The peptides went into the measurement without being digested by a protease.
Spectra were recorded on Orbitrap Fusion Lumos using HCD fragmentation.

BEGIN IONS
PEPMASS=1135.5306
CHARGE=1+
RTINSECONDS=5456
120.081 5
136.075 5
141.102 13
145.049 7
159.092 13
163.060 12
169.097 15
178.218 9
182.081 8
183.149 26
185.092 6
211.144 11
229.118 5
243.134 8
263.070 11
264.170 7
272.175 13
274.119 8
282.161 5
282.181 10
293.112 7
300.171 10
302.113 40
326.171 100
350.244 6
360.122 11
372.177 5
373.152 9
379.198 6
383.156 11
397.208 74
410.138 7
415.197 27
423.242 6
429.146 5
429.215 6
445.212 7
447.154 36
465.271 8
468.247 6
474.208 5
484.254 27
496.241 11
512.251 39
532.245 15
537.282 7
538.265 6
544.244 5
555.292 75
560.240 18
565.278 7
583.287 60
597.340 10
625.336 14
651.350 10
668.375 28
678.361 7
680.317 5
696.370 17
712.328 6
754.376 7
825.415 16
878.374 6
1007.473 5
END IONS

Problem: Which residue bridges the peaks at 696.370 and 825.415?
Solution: It works out to 129.045, which fits glutamate (E) (residue mass 129.043).

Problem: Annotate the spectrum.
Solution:
136.075	Imm-Y
141.102	a2
159.092	Imm-W
169.097	b2
182.081	y1
282.181	b3
293.112	y2-H2O
326.171	internal PID
372.177	internal IEE
379.198	b4-H2O
397.208	b4
415.197	internal IDW
429.215	internal WIE
512.251	internal PIDW
555.292	a5
565.278	b5-H2O
583.287	b5
625.336	internal PIDWI
668.375	a6
678.361	b6-H2O
696.370	b6
754.376	internal PIDWIE
825.415	b7

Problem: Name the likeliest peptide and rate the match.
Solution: APIDWIEEY, almost certain